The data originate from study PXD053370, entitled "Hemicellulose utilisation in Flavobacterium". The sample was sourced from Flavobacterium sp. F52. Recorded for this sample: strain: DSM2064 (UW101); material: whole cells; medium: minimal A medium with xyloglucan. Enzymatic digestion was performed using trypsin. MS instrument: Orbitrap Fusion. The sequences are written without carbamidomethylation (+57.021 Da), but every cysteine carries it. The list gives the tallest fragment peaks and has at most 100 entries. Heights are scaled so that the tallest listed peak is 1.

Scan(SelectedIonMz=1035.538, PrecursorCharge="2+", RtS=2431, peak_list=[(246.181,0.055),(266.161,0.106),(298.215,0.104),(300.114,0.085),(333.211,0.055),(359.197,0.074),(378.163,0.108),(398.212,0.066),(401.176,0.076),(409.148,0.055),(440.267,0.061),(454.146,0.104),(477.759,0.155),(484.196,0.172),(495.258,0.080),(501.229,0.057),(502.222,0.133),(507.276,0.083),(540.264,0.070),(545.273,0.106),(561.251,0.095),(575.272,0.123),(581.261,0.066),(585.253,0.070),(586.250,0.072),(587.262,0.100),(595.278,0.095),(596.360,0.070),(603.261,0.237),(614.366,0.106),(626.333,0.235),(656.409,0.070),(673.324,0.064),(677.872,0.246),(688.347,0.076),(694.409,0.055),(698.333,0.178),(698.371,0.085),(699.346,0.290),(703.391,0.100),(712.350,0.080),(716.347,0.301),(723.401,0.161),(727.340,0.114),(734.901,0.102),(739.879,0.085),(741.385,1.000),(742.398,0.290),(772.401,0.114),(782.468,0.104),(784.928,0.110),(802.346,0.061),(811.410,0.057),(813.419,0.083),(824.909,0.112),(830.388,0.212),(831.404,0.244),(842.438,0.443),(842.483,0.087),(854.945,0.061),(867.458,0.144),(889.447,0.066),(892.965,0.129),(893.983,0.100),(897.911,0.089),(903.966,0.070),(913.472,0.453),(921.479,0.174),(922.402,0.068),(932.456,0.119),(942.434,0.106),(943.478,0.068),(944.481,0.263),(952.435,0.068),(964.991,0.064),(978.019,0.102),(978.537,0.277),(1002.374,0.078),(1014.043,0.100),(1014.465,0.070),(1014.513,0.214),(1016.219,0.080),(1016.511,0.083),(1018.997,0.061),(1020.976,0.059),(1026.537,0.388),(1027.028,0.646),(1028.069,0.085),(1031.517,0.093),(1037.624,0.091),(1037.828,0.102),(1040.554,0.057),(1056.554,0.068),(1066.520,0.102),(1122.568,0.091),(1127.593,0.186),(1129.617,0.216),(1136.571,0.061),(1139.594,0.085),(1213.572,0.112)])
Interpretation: N(deam)GISETINILTATPHSSSVK
Confidence: 0.99
Chemical formula: C88H148N24O33
Calculated monoisotopic mass: 2069.0641 Da
Cleavages seen: 14 of 19
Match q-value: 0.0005
Observed mass: 2069.061 Da
Order not shown by the fragments: G2-I3, S4-E5, P14-H15, V19-K20
Ions assigned: 246.181 [y2], 333.211 [y3], 484.196 [b5-H2O], 502.222 [b5], 507.276 [y5], 585.253 [b6-H2O], 595.278 [internal PHSSSV], 603.261 [b6], 626.333 [y6-H2O], 677.872 [y13^2], 688.347 [a7], 698.333 [b7-H2O], 716.347 [b7], 741.385 [y7], 784.928 [y15^2], 830.388 [b8], 842.438 [y8], 892.965 [y17^2], 913.472 [y9], 943.478 [b9], 978.019 [y19^2], 1014.513 [y10], 1026.537 [parent-H2O^2], 1027.028 [parent-NH3^2], 1056.554 [b10], 1127.593 [y11], 1139.594 [b11-H2O]